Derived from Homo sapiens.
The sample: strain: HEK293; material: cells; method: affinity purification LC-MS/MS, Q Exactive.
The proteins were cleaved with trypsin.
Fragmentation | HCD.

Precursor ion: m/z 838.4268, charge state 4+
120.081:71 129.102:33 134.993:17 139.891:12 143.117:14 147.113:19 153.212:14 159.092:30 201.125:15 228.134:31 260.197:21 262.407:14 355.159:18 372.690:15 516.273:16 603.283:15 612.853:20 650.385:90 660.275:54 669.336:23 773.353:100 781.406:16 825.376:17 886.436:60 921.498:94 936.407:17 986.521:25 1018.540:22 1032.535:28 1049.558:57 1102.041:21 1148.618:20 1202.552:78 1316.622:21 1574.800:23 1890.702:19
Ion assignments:
- 147.11: y1+ +K
- 260.20: y2+ +L
- 650.39: y6+
- 921.50: y9+ +GDV
- 1049.56: y10+ +Q
- 1148.62: y11+ +V
- 660.28: b5+
- 773.35: b6+ +L
- 886.44: b7+ +L
- 1202.55: b10+ +NSD
- 129.10: y1-H2O+
- 1032.54: y10-NH3+
- 516.27: y10-H2O++
- 228.13: internal LN
- 355.16: internal PQE
- 120.08: F immonium
- 159.09: W immonium
Potential peptides:
  NREEMLLNSDIFWKPQEAVQGDVGSFVLK via the M+1 peak (55%)
  NREEMLLNSDIFWKPQ(+0.98)EAVQGDVGSFVLK (30%)
Protein's organism: Homo sapiens | Observed mass: 3349.678 Da (M+1 peak)